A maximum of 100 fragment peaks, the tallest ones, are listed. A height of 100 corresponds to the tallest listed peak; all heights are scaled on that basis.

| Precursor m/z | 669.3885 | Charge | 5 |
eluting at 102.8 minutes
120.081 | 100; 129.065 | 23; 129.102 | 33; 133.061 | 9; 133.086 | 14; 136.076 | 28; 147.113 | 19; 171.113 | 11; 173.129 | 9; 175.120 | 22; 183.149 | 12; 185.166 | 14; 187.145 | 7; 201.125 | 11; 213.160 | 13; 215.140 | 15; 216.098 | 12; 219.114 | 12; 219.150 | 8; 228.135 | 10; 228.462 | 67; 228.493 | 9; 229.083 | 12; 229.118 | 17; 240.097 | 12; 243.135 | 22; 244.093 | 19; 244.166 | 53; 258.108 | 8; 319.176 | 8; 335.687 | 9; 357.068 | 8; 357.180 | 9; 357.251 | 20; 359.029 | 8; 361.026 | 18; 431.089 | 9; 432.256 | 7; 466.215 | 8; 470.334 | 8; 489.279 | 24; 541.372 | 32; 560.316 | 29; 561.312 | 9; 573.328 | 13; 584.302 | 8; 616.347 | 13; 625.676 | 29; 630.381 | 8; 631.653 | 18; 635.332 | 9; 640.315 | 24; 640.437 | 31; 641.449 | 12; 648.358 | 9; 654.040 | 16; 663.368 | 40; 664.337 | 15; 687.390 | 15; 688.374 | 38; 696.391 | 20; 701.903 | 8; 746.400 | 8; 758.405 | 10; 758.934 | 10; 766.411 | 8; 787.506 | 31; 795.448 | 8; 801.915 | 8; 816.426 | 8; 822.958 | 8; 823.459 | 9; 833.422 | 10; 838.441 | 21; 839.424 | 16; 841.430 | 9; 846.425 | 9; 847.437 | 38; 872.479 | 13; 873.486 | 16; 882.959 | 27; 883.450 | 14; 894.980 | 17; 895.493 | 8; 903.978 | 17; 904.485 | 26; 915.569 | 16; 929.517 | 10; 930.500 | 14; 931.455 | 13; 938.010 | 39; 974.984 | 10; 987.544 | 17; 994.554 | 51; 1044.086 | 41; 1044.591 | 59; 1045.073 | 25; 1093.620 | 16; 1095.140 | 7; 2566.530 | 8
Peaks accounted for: 120.081 immonium F, 129.102 y1-H2O, 147.113 y1, 244.166 y2, 357.251 y3, 470.334 y4, 541.372 y5, 625.676 b15^3, 640.437 y6, 663.368 b16^3, 696.391 b17^3, 787.506 y7, 795.448 b6, 873.486 b14^2, 915.569 y8, 938.010 b15^2, 994.554 b16^2, 1044.086 b17^2, 1044.591 b17^2 13C, 1093.620 b18^2
Candidate sequences:
1) LWLRPETHTKEQILELVVLEQFVAILPK (confident, 99%)
Modified residues: none
Monoisotopic mass: 3341.9115 Da
Precursor mass error: -1.6 ppm
Share of listed intensity explained: 37%
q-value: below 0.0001
Protein: Zinc finger protein 24 (ZNF24, P17028)
Residues: 79-106

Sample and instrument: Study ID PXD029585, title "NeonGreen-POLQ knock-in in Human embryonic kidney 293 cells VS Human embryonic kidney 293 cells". organism=Homo sapiens. Recorded for this sample: strain: HEK-293T; material: nuclear extract; extract: mNeonGreen-Trap immunoprecipitation. Digestion of the proteins employed trypsin. Mass spectrometer Orbitrap Exploris 480, fragmentation HCD.